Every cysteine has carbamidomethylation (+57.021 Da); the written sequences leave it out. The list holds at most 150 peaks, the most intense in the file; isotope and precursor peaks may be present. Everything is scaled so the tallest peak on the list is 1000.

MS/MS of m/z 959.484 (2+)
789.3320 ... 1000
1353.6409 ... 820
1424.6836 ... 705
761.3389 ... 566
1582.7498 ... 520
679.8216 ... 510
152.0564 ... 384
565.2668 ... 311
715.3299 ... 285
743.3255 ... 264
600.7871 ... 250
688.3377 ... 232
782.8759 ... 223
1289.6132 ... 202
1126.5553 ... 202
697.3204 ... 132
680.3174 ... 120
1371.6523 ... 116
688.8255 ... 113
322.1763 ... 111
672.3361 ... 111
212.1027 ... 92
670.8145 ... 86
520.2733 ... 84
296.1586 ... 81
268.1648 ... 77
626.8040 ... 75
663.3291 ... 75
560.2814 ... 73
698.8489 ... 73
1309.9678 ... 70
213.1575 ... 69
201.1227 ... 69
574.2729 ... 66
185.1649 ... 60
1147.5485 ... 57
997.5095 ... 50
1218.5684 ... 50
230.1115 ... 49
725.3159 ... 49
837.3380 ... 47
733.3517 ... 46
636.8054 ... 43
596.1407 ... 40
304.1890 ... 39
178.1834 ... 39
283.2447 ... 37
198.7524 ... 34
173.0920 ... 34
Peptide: (pyro)-QLPPTWKYESGTAASLVS [0.90]
PTMs: cyclisation to pyroglutamate on the N-terminus; Elemental formula: C88H132N20O28; Calculated monoisotopic mass: 1916.9520 Da; Matched intensity: 35%; Bonds covered: 5 of 17; Protein match: Small ribosomal subunit protein uS15 (rps-13, P51404); Residues: 134-151; Organism: Caenorhabditis elegans; Measured neutral mass: 1916.953 Da; Residues the ladder does not order: Q1-P3, P4-T5, W6-Y8, S10-T12, A13-S18
What each peak is:
| m/z | ion |
|---|---|
| 1353.6409 | b(12)-H2O |
| 1424.6836 | b(13)-H2O |
| 1582.7498 | b(15)-H2O |
| 688.3377 | b(6)-H2O |
| 1126.5553 | b(9) |
| 1371.6523 | b(12) |
| 322.1763 | b(3) |
| 212.1027 | internal GTA-H2O |
| 520.2733 | b(5) |
| 296.1586 | internal PPT |
| 626.8040 | b(11)-H2O(2+) |
| 997.5095 | b(8) |
| 230.1115 | internal GTA |

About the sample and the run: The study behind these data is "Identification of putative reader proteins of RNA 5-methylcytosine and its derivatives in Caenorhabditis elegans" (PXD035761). Derived from Caenorhabditis elegans. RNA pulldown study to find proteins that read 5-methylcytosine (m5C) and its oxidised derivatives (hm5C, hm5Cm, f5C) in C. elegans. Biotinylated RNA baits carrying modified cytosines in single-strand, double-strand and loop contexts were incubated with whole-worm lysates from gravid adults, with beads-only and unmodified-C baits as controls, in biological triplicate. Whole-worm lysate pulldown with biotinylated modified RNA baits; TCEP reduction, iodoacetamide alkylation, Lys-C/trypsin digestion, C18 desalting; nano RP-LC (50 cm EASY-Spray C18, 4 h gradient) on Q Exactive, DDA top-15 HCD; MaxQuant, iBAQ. Sample conditions: material: whole worm lysate, RNA bait pulldown; time: gravid adult; medium: NGM plates with E. coli HB101. Proteins were proteolysed with trypsin. The mass spectrometer was Q Exactive. Multiply charged fragments may be listed at their singly charged m/z, since the data were charge-deconvoluted.